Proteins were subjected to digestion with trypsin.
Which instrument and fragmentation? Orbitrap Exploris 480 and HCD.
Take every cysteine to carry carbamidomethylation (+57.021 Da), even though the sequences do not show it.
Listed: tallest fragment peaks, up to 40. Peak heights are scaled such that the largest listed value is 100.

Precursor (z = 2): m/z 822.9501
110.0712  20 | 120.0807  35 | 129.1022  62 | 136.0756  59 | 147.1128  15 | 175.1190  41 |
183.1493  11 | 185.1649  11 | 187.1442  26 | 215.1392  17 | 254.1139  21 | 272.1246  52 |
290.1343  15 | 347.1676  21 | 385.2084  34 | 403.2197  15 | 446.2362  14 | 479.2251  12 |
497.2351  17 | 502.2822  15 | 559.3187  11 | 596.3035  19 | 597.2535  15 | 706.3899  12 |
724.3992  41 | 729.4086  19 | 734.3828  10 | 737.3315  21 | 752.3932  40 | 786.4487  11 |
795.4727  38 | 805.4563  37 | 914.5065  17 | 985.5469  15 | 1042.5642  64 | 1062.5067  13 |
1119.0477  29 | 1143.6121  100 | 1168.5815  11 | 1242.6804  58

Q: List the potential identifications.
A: STTIVTGAQNLLVGDR, very strong, 99%

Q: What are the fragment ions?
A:
175.1190	y1
347.1676	y3
446.2362	y4
559.3187	y5
786.4487	y7
914.5065	y8
985.5469	y9
1042.5642	y10
1143.6121	y11
1242.6804	y12
290.1343	b3
403.2197	b4
502.2822	b5
272.1246	b3-H2O
385.2084	b4-H2O
187.1442	internal TI-CO
215.1392	internal TI

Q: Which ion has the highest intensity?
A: The ion y11 accounts for m/z 1143.6121: the last 11 residues (TGAQNLLVGDR), charge 1+.

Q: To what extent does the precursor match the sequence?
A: The error is +0.8 ppm relative to the theoretical m/z of 822.9494.

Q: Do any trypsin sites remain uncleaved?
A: No site was missed.